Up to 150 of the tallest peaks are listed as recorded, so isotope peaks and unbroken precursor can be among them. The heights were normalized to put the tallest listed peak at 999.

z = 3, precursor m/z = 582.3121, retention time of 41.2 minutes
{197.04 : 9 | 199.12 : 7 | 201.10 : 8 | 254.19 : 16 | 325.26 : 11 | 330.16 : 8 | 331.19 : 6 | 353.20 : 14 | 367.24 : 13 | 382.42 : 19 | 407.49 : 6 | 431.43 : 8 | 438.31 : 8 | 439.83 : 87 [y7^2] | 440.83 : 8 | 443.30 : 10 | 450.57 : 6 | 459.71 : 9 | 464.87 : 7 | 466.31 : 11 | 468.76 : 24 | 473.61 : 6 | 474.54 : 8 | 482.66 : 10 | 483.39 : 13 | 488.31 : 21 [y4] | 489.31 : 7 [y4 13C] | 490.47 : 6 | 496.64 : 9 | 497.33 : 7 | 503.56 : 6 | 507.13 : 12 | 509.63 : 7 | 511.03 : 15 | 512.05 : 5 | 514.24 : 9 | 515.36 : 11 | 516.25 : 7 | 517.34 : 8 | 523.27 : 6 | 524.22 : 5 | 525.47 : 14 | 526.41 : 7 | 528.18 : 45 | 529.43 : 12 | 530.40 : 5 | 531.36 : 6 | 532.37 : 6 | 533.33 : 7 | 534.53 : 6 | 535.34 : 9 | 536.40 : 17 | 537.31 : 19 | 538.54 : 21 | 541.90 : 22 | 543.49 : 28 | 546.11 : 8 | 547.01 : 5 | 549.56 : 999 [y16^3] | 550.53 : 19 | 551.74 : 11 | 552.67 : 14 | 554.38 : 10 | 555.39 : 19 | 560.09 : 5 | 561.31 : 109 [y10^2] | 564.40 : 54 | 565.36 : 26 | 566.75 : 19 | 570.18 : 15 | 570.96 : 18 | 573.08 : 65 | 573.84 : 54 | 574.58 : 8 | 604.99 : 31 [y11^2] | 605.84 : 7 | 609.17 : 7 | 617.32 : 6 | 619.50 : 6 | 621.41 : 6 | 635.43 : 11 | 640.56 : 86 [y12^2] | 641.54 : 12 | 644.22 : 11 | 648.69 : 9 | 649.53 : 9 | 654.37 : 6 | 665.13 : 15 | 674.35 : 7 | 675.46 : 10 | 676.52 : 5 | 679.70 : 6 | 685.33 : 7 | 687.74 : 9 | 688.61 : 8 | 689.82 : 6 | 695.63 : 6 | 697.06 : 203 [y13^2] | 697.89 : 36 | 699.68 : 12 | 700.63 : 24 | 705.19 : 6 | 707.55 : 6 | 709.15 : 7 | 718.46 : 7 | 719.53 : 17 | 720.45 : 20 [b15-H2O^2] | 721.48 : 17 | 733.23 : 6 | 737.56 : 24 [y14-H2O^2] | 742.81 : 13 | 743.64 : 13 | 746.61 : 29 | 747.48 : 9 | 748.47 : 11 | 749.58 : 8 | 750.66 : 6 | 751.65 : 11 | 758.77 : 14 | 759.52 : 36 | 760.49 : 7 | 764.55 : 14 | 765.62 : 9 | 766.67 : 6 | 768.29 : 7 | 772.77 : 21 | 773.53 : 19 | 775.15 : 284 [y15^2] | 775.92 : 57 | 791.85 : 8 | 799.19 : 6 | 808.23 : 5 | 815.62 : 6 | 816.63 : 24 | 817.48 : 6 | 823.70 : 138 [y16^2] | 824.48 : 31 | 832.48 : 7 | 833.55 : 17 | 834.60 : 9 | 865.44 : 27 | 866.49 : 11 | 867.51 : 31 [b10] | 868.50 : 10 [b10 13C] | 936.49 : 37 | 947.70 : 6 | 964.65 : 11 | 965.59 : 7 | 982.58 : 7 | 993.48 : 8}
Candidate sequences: {"VPGVLASAGDDKM(+15.99)SLIR": 0.99}
Modifications: oxidation on M13
Elemental formula: C74H129N21O25S
Theoretical neutral mass: 1743.9189 Da
Explained intensity: 54%
Backbone bonds with an ion: 8 of 16
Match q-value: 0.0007

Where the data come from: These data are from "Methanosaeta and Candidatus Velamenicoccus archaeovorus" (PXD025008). Peptides were produced with trypsin as the protease. Data were collected with CID fragmentation on LTQ Orbitrap Velos. MS2 resolution: low (0.5 m/z tolerance).